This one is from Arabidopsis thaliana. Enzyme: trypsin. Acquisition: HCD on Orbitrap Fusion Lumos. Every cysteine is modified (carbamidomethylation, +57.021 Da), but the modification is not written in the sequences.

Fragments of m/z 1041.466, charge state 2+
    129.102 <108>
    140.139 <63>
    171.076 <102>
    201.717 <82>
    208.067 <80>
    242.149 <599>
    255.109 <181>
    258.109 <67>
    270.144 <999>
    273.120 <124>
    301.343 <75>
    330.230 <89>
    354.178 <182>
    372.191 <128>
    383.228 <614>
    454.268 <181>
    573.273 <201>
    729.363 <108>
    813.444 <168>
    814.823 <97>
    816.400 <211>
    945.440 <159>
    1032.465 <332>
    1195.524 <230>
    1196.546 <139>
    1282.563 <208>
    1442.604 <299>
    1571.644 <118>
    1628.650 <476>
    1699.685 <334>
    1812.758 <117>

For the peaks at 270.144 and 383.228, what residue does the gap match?
For a gap of 113.084, the match is leucine or isoleucine (L/I), with residue mass 113.084.

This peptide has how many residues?
The peptide is 20 residues long.

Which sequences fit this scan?
[Acetyl]-AGVLAGECSYSESGVSSHSR, probability 0.99

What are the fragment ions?
b(2) at 171.076, a(3) at 242.149, internal AGE at 258.109, b(3) at 270.144, b(4) at 383.228, b(5) at 454.268, y(5) at 573.273, y(7) at 729.363, y(15)++ at 814.823, y(8) at 816.400, y(9) at 945.440, y(10) at 1032.465, y(11) at 1195.524, y(12) at 1282.563, y(13) at 1442.604, y(14) at 1571.644, y(15) at 1628.650, y(16) at 1699.685, y(17) at 1812.758